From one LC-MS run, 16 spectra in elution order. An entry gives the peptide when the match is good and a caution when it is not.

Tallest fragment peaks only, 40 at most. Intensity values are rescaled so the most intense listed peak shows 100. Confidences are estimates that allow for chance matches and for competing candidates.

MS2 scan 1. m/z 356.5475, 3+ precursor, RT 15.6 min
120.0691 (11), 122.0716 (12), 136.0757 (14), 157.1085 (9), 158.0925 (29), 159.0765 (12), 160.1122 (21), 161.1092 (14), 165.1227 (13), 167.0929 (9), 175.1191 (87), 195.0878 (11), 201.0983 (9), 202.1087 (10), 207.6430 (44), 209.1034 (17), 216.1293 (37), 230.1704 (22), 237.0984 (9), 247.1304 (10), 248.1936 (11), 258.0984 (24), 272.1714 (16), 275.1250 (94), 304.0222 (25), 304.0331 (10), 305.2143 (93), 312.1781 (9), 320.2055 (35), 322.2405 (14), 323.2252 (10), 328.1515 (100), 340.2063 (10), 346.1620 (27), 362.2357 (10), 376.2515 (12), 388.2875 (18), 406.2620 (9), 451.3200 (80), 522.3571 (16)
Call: unknown

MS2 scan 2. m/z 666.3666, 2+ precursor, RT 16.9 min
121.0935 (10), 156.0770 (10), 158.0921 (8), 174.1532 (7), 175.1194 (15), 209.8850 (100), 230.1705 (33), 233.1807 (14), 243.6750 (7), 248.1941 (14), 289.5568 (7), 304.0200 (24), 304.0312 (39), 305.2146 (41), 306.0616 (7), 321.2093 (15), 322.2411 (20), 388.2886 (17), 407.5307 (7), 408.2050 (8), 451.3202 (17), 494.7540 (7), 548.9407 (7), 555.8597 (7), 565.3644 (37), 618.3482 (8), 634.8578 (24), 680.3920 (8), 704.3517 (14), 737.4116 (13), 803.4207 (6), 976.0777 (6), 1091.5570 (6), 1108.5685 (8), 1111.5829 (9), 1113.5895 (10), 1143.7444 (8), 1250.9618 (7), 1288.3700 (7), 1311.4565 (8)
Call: none found

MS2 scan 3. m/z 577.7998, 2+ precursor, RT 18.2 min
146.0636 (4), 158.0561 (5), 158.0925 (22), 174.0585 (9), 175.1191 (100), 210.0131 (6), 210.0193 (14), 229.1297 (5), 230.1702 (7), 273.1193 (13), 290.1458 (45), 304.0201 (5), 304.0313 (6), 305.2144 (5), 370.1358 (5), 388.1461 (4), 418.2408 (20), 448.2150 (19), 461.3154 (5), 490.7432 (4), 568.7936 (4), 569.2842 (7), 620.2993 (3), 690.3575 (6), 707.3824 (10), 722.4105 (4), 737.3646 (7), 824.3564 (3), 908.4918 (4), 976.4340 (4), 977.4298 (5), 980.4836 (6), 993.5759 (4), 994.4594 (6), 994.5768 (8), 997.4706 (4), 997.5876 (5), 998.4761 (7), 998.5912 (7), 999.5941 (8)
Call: (+304.21)-TESDTAAR - very low; alternatively (+304.21)-RMDASDR - very low
Marked peaks for the first candidate: 158.0925 is y1-NH3+ | 175.1191 is y1+ | 229.1297 is y2-NH3+ | 305.2144 is whole tag | 418.2408 is y4+ | 568.7936 is parent-H2O++ | 569.2842 is parent-NH3++ | 620.2993 is y6+ | 737.3646 is b4+ | 980.4836 is b7+

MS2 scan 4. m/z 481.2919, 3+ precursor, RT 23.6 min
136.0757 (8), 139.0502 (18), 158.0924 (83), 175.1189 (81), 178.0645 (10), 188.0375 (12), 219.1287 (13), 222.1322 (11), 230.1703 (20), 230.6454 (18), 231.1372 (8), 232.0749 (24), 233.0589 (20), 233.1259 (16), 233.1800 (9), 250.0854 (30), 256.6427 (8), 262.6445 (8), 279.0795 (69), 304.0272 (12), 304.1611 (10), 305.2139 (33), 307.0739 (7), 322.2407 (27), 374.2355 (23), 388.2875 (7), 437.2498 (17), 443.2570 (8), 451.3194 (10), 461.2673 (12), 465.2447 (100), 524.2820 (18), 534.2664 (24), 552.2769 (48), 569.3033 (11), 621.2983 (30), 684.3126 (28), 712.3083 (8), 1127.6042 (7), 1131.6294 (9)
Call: none found

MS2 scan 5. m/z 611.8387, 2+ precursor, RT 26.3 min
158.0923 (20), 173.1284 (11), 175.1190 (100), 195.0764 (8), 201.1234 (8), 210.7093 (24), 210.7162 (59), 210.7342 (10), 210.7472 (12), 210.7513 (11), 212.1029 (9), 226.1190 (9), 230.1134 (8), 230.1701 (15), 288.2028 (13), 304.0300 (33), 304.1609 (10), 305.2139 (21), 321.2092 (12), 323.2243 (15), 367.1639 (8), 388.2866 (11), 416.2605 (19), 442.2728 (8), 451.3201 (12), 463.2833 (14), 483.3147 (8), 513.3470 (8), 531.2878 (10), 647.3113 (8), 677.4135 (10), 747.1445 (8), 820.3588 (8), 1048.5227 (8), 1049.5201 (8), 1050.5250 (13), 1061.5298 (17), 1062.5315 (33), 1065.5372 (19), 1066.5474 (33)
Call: (+304.21)-GTITQNER - high
Elemental formula: C44[13C]7H88N14[15N]2O18
Protein match: Inositol 1,4,5-trisphosphate-gated calcium channel ITPR1 (Itpr1, P29994)
Residues whose order the peaks leave open: G1-T2, Q5-N6
Marked peaks: 158.0923 is y1-NH3+ | 175.1190 is y1+ | 304.1609 is y2+ | 305.2139 is whole tag | 463.2833 is b2+ | 647.3113 is y5+ | 677.4135 is b4+

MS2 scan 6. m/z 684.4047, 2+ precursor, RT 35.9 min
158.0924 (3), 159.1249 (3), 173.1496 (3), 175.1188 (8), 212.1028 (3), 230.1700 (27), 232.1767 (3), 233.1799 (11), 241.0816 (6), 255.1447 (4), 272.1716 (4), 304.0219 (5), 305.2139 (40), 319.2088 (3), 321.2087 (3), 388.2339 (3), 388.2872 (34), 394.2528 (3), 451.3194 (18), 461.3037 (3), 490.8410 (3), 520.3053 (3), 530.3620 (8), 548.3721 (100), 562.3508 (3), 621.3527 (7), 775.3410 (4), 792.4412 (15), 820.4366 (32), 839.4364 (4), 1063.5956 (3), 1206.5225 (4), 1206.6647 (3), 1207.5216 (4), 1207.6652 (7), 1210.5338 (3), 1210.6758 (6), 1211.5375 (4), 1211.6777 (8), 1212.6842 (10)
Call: no confident match

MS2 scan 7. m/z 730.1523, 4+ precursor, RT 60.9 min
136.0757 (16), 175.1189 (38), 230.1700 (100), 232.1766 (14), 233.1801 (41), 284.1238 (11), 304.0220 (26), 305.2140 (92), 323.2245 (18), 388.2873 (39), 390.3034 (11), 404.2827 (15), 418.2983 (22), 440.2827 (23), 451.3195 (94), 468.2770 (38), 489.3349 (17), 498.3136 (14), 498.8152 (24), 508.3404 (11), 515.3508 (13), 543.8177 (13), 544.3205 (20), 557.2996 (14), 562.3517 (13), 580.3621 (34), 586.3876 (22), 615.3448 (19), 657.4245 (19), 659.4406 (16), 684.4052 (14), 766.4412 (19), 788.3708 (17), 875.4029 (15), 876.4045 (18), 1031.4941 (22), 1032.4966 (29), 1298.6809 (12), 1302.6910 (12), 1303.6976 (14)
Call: (+304.21)-YK(+304.21)ENSQMDDK(+304.21)WEK(+304.21) - moderate
Marked peaks: 136.0757 is imm Y | 305.2140 is whole tag | 440.2827 is a1+ | 451.3195 is y1+ | 468.2770 is b1+ | 562.3517 is y2-H2O+ | 580.3621 is y2+ | 766.4412 is y3+

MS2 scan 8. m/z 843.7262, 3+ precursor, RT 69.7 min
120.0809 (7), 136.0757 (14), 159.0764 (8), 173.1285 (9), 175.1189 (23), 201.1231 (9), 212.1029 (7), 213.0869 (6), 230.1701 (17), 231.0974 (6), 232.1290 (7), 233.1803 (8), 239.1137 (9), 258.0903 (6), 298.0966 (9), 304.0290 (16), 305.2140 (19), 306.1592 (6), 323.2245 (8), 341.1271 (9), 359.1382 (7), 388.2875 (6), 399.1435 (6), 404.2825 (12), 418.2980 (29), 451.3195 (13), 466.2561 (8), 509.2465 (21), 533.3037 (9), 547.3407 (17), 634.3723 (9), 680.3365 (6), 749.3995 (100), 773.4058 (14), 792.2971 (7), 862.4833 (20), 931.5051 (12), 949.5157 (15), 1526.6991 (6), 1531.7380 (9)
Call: no peptide assigned

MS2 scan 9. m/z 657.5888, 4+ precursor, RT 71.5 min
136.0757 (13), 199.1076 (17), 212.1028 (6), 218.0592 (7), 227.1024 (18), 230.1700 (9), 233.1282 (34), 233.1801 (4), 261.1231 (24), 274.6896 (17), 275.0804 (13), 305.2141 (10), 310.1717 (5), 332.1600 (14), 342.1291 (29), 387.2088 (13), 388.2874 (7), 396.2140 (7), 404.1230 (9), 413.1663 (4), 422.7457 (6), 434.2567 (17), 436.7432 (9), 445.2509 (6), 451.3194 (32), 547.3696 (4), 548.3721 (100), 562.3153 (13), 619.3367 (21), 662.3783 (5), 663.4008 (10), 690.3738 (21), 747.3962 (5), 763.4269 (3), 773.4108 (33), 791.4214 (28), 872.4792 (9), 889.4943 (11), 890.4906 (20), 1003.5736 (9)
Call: no confident match

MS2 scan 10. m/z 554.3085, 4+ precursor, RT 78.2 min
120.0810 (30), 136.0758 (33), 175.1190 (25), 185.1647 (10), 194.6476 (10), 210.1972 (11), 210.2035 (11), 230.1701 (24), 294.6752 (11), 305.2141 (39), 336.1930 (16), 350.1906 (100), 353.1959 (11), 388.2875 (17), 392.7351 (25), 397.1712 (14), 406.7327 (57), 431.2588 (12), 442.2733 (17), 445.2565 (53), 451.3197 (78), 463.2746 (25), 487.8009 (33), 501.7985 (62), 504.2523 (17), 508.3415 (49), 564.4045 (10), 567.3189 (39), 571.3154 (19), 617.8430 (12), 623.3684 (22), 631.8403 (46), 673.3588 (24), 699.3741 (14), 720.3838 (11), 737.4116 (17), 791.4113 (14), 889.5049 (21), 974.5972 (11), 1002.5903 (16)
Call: unassigned

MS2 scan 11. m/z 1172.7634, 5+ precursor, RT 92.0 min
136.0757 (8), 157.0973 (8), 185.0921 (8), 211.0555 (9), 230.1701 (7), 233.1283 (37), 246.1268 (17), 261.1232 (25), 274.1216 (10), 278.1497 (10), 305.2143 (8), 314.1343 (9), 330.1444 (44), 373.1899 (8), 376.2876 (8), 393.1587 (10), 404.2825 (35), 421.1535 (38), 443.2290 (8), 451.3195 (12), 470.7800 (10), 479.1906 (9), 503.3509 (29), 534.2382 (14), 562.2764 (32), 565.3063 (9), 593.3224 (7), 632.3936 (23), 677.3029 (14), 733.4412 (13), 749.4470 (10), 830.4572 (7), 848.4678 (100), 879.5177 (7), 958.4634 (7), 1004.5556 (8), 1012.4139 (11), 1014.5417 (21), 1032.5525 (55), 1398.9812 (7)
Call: unassigned

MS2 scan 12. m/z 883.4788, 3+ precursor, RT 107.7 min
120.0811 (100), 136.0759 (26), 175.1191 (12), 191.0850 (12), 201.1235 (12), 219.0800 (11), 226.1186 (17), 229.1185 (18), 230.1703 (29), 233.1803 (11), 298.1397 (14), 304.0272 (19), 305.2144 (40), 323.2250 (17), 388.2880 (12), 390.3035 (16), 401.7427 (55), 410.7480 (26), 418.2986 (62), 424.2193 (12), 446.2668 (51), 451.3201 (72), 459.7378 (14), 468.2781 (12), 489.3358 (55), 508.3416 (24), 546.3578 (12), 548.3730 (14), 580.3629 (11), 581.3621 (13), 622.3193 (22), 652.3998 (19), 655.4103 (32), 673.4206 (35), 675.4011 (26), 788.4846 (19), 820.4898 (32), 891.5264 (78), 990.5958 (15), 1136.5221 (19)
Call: (+304.21)-IQEITEQLDITTSEYEK(+304.21) - moderate
Marked peaks: 136.0759 is imm Y | 305.2144 is whole tag | 390.3035 is a1+ | 418.2986 is b1+ | 451.3201 is y1+ | 546.3578 is b2+ | 580.3629 is y2+ | 675.4011 is b3+ | 788.4846 is b4+

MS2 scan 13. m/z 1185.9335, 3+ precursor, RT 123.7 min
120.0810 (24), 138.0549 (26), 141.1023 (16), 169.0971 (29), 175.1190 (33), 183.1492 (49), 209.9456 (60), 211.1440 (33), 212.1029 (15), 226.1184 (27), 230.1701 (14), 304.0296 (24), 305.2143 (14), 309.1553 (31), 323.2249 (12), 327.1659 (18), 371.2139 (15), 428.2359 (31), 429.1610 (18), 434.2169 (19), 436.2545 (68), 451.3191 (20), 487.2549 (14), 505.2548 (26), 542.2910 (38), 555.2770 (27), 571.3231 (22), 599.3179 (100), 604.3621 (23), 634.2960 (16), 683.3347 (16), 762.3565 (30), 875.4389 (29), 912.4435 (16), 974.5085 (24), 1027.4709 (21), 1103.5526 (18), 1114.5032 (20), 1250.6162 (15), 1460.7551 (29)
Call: not identified

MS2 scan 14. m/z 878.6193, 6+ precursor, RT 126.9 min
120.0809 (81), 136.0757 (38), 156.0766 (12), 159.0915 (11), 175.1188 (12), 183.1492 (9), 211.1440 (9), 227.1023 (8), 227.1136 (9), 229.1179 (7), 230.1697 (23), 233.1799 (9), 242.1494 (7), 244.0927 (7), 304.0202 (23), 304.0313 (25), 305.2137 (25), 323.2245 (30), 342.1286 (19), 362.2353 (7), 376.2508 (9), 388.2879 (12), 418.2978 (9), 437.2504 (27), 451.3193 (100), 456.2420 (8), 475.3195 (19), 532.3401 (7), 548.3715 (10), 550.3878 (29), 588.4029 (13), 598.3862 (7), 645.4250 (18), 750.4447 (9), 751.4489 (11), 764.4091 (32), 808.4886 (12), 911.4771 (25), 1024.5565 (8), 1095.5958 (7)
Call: no confident match

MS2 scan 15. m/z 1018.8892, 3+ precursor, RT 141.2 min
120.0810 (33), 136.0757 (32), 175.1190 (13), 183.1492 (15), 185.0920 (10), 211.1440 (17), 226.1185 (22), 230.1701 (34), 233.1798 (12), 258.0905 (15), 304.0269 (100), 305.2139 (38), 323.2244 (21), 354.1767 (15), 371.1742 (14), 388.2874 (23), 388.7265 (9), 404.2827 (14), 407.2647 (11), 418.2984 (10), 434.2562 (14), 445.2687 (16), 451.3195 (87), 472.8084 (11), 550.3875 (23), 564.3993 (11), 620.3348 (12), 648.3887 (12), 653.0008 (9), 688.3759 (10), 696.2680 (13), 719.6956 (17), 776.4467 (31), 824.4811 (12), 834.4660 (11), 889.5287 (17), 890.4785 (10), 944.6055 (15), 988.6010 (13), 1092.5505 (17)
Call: no reliable match

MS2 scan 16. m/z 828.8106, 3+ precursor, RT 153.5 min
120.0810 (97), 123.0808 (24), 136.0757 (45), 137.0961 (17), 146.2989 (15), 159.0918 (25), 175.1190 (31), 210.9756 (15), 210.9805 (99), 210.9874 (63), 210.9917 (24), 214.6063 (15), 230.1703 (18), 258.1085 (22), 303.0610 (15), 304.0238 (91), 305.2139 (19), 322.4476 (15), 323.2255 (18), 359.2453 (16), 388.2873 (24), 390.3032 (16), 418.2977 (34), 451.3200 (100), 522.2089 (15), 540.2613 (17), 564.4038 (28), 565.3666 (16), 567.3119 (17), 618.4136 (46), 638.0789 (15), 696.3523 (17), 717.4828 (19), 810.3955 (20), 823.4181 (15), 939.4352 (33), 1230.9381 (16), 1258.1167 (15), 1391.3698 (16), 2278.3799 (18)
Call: unidentified

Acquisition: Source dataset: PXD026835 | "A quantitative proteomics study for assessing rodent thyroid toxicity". Sample origin: Rattus norvegicus. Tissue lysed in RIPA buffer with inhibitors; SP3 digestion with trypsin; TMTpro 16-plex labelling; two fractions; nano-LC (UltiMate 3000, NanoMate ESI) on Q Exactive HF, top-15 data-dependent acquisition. Sample conditions: strain: Wistar (RjHan:WI), male; material: liver; fraction: 2. Peptides were generated by digestion with trypsin. The instrument in this experiment was Q Exactive HF; ions were fragmented by HCD.